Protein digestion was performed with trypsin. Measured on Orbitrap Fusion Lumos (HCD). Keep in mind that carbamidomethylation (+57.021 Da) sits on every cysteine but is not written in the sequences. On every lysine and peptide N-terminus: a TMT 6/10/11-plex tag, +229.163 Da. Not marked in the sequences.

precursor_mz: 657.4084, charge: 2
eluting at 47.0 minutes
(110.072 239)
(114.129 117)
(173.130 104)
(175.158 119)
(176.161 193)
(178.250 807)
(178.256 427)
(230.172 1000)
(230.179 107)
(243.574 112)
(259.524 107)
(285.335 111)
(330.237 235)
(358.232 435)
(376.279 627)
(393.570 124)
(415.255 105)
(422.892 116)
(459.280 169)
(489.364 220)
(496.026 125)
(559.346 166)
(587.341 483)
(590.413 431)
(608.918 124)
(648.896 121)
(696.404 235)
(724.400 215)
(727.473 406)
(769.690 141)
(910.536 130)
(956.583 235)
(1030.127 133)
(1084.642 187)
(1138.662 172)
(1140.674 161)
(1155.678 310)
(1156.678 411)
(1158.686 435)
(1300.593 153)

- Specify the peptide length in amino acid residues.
  The peptide is 7 residues long.

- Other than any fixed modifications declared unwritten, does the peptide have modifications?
  The answer is no.

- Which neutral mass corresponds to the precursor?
  The neutral mass is 1312.802 Da, from (m/z − 1.00728) × 2.

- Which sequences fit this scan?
  QTQHTLK (almost certain)

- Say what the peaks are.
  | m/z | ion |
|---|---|
| 110.072 | Imm-H |
| 230.172 | cleaved tag |
| 330.237 | a1 |
| 358.232 | b1 |
| 376.279 | y1 |
| 459.280 | b2 |
| 489.364 | y2 |
| 559.346 | a3 |
| 587.341 | b3 |
| 590.413 | y3 |
| 648.896 | parent-NH3²⁺ |
| 696.404 | a4 |
| 724.400 | b4 |
| 727.473 | y4 |
| 956.583 | y6 |

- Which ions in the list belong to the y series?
  y1, y2, y3, y4 and y6.